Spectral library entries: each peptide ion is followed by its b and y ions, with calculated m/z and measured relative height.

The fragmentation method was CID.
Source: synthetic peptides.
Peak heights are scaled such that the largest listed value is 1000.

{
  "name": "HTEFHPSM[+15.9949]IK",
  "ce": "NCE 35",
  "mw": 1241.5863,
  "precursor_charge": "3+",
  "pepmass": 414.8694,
  "productMz": [147.113,239.114,260.197,296.162,326.646,364.692,368.156,375.172,407.232,438.226,492.206,494.264,502.747,515.225,548.748,553.271,591.317,652.284,728.376,875.444],
  "y": [26,81,12,1000,594,34,164,16,25,474,87,107,60,231,128,392,878,257,20,3],
  "label": ["y1","b2","y2","y5++","b5++","y6++","b3","b6++","y3","y7++","b8++","y4","y8++","b4","b9++","y9++","y5","b5","y6","y7"]
}

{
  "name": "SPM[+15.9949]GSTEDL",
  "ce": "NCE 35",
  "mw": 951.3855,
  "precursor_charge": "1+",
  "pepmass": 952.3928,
  "productMz": [332.127,376.171,389.149,476.181,477.219,564.251,577.229,621.273,706.271,768.308,821.298,865.361],
  "y": [37,11,97,127,44,15,78,65,406,409,1000,108],
  "label": ["b3","y3","b4","b5","y4","y5","b6","y6","b7","y7","b8","y8"]
}

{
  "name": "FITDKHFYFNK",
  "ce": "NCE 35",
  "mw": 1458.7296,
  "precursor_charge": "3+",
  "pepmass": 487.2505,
  "productMz": [147.113,261.156,261.160,286.147,359.682,362.207,371.698,408.224,428.211,445.232,477.234,492.259,526.764,549.772,571.287,600.296,600.298,605.329,656.838,657.319,718.356,742.388,855.415,889.457,983.510,1052.520],
  "y": [4,98,98,1,18,10,10,28,49,22,51,36,9,29,47,1000,1000,8,111,111,55,8,42,1,2,1],
  "label": ["y1","y2","b2","y4++","y5++","b3","b6++","y3","y6++","b7++","b4","y7++","b8++","y8++","y4","y9++","b9++","b5","y10++","b10++","y5","b6","y6","b7","y7","b8"]
}

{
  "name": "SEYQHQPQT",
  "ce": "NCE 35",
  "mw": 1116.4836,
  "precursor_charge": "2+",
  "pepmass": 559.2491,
  "productMz": [217.082,248.124,305.651,345.177,369.680,380.145,387.164,435.691,451.212,473.235,499.720,508.204,515.733,610.294,645.263,738.353,773.321,870.374,901.416,998.433],
  "y": [87,13,1,142,1,43,5,45,214,55,1000,50,10,91,47,38,237,33,93,25],
  "label": ["b2","y2","y5++","y3","y6++","b3","b6++","b7++","y7++","y4","b8++","b4","y8++","y5","b5","y6","b6","b7","y7","b8"]
}

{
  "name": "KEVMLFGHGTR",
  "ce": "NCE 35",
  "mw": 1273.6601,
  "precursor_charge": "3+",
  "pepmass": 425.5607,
  "productMz": [167.098,175.119,179.110,258.145,264.138,276.167,301.173,333.188,337.672,357.213,394.214,403.217,459.734,470.247,471.747,488.254,500.258,509.269,527.268,550.781,573.790,601.338,674.337,748.406,787.421,805.428,918.461,942.487],
  "y": [17,347,10,31,82,62,28,205,116,72,214,281,600,154,157,52,86,449,207,135,1000,188,108,21,48,65,18,3],
  "label": ["y3++","y1","b3++","b2","y5++","y2","b5++","y3","y6++","b3","y7++","b7++","y8++","y4","b8++","b4","b9++","y9++","y5","b10++","y10++","b5","y6","b6","y7","b7","y8","b8"]
}

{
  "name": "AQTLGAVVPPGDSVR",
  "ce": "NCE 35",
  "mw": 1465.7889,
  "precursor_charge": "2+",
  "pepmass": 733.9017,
  "productMz": [274.187,301.151,361.219,414.235,463.259,471.256,476.246,527.288,533.268,542.293,583.830,630.321,634.354,641.362,698.383,727.373,740.430,826.442,837.483,925.510,934.536,991.557,996.547,1053.569,1106.584,1166.653,1193.616,1267.700,1292.684],
  "y": [2,12,21,15,1,7,4,1,16,46,7,14,44,170,6,1000,75,365,17,136,1,6,31,99,12,14,1,14,5],
  "label": ["y2","b3","y3","b4","y9++","b5","y4","y11++","y5","b6","y12++","y6","y13++","b7","y14++","y7","b8","y8","b9","y9","b10","b11","y10","y11","b12","y12","b13","y13","b14"]
}

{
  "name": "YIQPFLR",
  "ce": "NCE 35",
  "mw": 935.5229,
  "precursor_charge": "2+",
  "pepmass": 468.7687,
  "productMz": [175.119,277.155,288.203,330.695,387.237,405.213,435.271,502.266,532.324,649.334,660.383,762.419,773.467],
  "y": [53,420,25,189,24,608,14,2,1000,5,987,21,13],
  "label": ["y1","b2","y2","y5++","y6++","b3","y3","b4","y4","b5","y5","b6","y6"]
}

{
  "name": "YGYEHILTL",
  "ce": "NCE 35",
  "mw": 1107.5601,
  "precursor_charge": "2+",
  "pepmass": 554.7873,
  "productMz": [221.092,233.150,298.692,325.632,346.234,363.213,382.174,384.155,438.716,444.745,459.318,473.256,489.240,513.198,596.377,650.257,725.419,763.341,876.425,888.483,945.504,977.473],
  "y": [53,495,1,2,49,1,9,32,62,37,24,9,688,36,64,90,65,214,1000,105,79,342],
  "label": ["b2","y2","y5++","b5++","y3","y6++","b6++","b3","b7++","y7++","y4","y8++","b8++","b4","y5","b5","y6","b6","b7","y7","y8","b8"]
}

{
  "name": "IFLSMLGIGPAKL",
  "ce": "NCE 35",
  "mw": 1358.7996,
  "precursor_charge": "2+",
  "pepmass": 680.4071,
  "productMz": [260.197,261.160,328.211,331.234,374.244,428.287,450.273,461.276,485.308,550.331,592.316,598.392,614.860,623.865,655.414,705.400,762.422,768.498,875.506,899.538,932.527,986.570,1029.580,1099.654,1100.617,1228.712,1246.723],
  "y": [51,94,41,17,59,101,21,54,264,197,175,74,1000,361,228,147,59,179,250,83,123,165,34,193,180,47,18],
  "label": ["y2","b2","y7++","y3","b3","y4","y9++","b4","y5","y11++","b5","y6","b12++","y12++","y7","b6","b7","y8","b8","y9","b9","y10","b10","y11","b11","b12","y12"]
}

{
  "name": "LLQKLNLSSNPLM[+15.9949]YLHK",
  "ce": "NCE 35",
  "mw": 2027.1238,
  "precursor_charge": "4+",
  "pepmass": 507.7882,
  "productMz": [147.113,199.132,227.175,236.456,242.168,284.172,298.710,306.502,344.516,354.181,355.234,355.732,373.527,397.256,402.538,410.723,412.274,440.232,455.790,459.249,478.247,483.329,515.941,516.271,556.327,558.640,559.787,596.413,601.326,603.303,628.013,639.021,659.845,661.396,707.354,710.456,716.866,734.913,773.408,816.445,820.439,823.540,837.456,872.987,901.485,910.572,917.491,1031.534,1111.647,1118.566,1205.598],
  "y": [1,98,75,1,3,7,3,1,1,5,10,10,2,15,7,2,5,9,7,22,5,5,5,5,36,60,44,564,1000,90,21,88,14,6,37,13,7,1,22,2,5,2,5,1,1,2,5,1,2,1,1],
  "label": ["y1","y3++","b2","y5+++","b4++","y2","b5++","y7+++","y8+++","y5++","b3","b6++","y9+++","y3","y10+++","y6++","b7++","y11+++","b8++","y7++","y12+++","b4","y13+++","y8++","b10++","y14+++","y9++","b5","y15+++","y10++","b16+++","y16+++","y11++","b12++","y5","b6","y12++","b13++","y13++","b14++","y6","b7","y14++","b15++","y15++","b8","y7","y8","b10","y9","y10"]
}

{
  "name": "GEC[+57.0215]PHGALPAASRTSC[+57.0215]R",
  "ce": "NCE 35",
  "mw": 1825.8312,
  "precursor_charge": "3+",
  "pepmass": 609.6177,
  "productMz": [175.119,187.071,262.118,291.110,335.150,340.169,347.102,355.140,411.682,419.203,422.182,444.155,454.722,460.208,495.727,503.248,523.229,531.245,559.790,574.761,581.214,595.309,623.820,638.235,652.812,679.330,692.349,703.336,709.272,740.875,766.362,820.891,822.356,826.867,837.400,885.412,908.437,919.409,990.446,1005.489,1061.483,1118.573,1148.515,1246.632],
  "y": [4,7,2,2,3,2,52,5,4,4,5,6,6,6,18,71,26,13,89,26,68,90,497,24,5,6,218,9,20,1000,6,74,42,17,3,1,3,3,5,5,4,1,1,2],
  "label": ["y1","b2","y4++","b5++","y2","y5++","b3","b7++","b8++","y7++","y3","b4","y8++","b9++","b10++","y9++","y4","b11++","y10++","b12++","b5","y11++","y12++","b6","b13++","y5","y13++","b14++","b7","y14++","y6","y15++","b8","b16++","y7","y16++","y8","b9","b10","y9","b11","y10","b12","y12"]
}

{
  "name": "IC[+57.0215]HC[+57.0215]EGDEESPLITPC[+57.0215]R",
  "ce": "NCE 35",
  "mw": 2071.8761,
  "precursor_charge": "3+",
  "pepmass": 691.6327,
  "productMz": [267.129,274.122,286.109,323.671,335.150,350.631,379.141,380.213,411.181,428.739,432.202,436.655,472.255,501.176,533.250,536.776,565.698,571.212,601.298,609.214,646.334,657.740,658.811,700.254,714.282,757.276,759.418,770.824,821.348,831.859,856.471,872.303,900.388,943.503,1001.345,1072.546,1130.388,1201.588,1217.420,1427.557,1540.641,1641.688],
  "y": [9,4,18,13,13,3,13,9,35,977,519,41,237,24,1000,33,93,46,187,654,655,173,78,71,596,208,179,946,556,19,545,70,28,191,56,13,159,20,429,5,9,3],
  "label": ["y4++","b2","b4++","y5++","y2","b5++","b6++","y6++","b3","y7++","y3","b7++","y8++","b8++","y4","y9++","b9++","b4","y10++","b10++","y5","b11++","y11++","b5","b12++","b6","y6","b13++","b14++","y14++","y7","b7","y15++","y8","b8","y9","b9","y10","b10","b12","b13","b14"]
}

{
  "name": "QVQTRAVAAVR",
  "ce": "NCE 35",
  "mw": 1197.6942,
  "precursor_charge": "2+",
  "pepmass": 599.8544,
  "productMz": [175.119,228.134,258.169,274.187,307.174,342.693,345.224,356.193,371.738,392.227,416.262,422.262,427.746,457.241,463.264,486.291,512.799,515.330,535.825,586.367,613.342,684.379,742.468,783.447,843.516,854.484,925.521,971.574,1024.590,1070.643],
  "y": [192,42,12,58,1,23,116,33,37,16,362,79,93,13,56,88,34,241,114,556,70,65,12,223,26,197,384,18,1000,2],
  "label": ["y1","b2","y5++","y2","b5++","b6++","y3","b3","y7++","b7++","y4","y8++","b8++","b4","b9++","y9++","b10++","y5","y10++","y6","b5","b6","y7","b7","y8","b8","b9","y9","b10","y10"]
}

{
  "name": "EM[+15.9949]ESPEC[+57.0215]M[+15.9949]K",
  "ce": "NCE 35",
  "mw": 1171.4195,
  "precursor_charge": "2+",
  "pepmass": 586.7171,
  "productMz": [277.085,292.114,294.148,384.157,406.128,448.678,454.179,493.160,522.196,680.274,719.255,767.306,879.286,896.349,1026.321],
  "y": [31,1,46,9,25,31,155,29,26,1000,32,290,13,107,8],
  "label": ["b2","y4++","y2","y6++","b3","y7++","y3","b4","y8++","y5","b6","y6","b7","y7","b8"]
}